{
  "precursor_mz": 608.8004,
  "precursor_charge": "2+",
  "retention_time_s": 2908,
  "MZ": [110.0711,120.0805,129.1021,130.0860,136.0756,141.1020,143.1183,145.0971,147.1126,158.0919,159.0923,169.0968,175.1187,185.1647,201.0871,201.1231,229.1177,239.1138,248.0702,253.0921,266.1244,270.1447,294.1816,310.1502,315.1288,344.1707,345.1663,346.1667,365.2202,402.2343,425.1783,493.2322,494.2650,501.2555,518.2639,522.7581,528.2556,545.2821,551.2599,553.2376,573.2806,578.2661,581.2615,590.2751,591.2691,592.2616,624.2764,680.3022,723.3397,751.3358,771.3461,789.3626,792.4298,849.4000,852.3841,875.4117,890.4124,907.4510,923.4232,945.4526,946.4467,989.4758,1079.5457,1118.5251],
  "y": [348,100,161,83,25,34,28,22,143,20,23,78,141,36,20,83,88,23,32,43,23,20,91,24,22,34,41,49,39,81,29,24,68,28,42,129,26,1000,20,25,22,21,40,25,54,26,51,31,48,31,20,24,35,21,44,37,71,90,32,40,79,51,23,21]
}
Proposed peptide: ATHDQAVEAFK
Certainty: 0.99
Other candidates: nothing close
PTMs: none
Formula: C53H81N15O18
Monoisotopic mass: 1215.5884 Da
Error: -1.8 ppm
Explained intensity: 39%
Neutral mass: 1215.586 Da
Ions assigned: 110.0711 imm H; 120.0805 imm F; 129.1021 y1-H2O; 130.0860 y1-NH3; 145.0971 a2; 147.1126 y1; 294.1816 y2; 310.1502 b3; 315.1288 DQA internal; 365.2202 y3; 425.1783 b4; 494.2650 y4; 522.7581 y9++; 553.2376 b5; 573.2806 y10++; 624.2764 b6; 723.3397 b7; 792.4298 y7; 852.3841 b8; 890.4124 y8-NH3; 907.4510 y8; 923.4232 b9
Probable co-eluting peptide: VEVTEEEPASK, charge 2, m/z 609.30; its peaks: 229.1177 b2; 402.2343 y4; 789.3626 y7; 989.4758 y9; 1118.5251 y10

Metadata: This sample is of Mus musculus origin. The study asks how changes in global protein synthesis rates alter protein degradation and dilution rates in mammalian cells. It combines live-cell imaging and modelling with label-free proteomics of mouse fibroblasts (NIH/3T3) and mouse embryonic stem cells (CGR8) treated with cycloheximide or DMSO vehicle. Proteolytic enzyme: trypsin. The instrument in this experiment was Orbitrap Exploris 480; ions were fragmented by HCD.